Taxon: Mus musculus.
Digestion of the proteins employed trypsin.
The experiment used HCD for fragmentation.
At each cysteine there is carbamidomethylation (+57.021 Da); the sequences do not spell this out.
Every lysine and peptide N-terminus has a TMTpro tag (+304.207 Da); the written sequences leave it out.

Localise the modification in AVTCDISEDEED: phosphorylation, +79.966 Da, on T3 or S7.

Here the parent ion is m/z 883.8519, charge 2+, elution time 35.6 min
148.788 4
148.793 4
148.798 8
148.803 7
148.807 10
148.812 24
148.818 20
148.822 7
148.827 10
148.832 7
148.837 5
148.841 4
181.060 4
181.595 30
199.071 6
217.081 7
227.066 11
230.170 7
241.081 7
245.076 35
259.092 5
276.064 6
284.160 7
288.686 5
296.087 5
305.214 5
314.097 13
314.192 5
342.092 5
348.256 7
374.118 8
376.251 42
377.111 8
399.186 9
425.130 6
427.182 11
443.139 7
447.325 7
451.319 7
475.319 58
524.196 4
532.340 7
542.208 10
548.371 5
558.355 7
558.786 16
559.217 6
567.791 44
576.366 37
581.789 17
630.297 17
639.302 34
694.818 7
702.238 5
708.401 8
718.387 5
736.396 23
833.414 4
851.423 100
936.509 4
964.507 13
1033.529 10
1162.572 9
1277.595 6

S7 is the modified position, so the peptide reads AVTCDIS[+79.9663]EDEED. b3 at 576.366, b4 at 736.396 and b5 at 851.423: consistent with S7, not with T3.

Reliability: secure, 99%
Ion assignments: {"b1": 376.251, "b2": 475.319, "b3": 576.366, "b4": 736.396, "b5": 851.423, "b6": 964.507, "y2-H2O": 245.076, "y3-H2O": 374.118, "b3-H2O": 558.355, "b4-H2O": 718.387, "b5-H2O": 833.414, "b7-H3PO4": 1033.529, "b8-H3PO4": 1162.572, "b9-H3PO4": 1277.595, "a1": 348.256, "a2": 447.325, "a3": 548.371, "a4": 708.401, "a6": 936.509, "int EE-H2O": 241.081, "int EE": 259.092, "int CD": 276.064, "int TCD": 377.111, "whole tag": 305.214}